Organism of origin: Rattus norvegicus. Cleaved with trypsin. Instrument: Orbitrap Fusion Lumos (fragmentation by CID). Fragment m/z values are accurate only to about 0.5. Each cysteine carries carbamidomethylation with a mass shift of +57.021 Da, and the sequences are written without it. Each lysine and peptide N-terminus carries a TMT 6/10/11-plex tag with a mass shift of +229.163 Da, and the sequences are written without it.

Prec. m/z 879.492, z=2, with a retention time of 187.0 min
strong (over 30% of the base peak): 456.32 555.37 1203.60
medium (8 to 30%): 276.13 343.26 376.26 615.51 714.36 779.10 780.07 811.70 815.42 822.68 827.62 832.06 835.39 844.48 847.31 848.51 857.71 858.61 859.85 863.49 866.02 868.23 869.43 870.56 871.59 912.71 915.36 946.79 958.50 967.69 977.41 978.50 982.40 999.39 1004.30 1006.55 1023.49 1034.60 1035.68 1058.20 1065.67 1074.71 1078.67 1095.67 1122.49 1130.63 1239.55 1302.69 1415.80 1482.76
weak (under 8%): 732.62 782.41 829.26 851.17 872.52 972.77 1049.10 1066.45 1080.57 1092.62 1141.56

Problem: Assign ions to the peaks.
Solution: 276.13 (y2 +TR) | 1203.60 (y11) | 1302.69 (y12 +V) | 1415.80 (y13 +I) | 343.26 (b1 +I) | 456.32 (b2 +I) | 555.37 (b3 +V) | 822.68 (b6 +PGI) | 1095.67 (b8 +CI) | 1482.76 (b12) | 870.56 (precursor-H2O(2+))

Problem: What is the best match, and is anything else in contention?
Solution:
1. IIVPGICIGNTDTR 0.99

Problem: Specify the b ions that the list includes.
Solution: b1, b2, b3, b6, b8 and b12.

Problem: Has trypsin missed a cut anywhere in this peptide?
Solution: Count: 0.

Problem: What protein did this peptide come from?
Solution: N-fatty-acyl-amino acid synthase/hydrolase PM20D1 (Pm20d1, A6IC31), residues 426 to 439.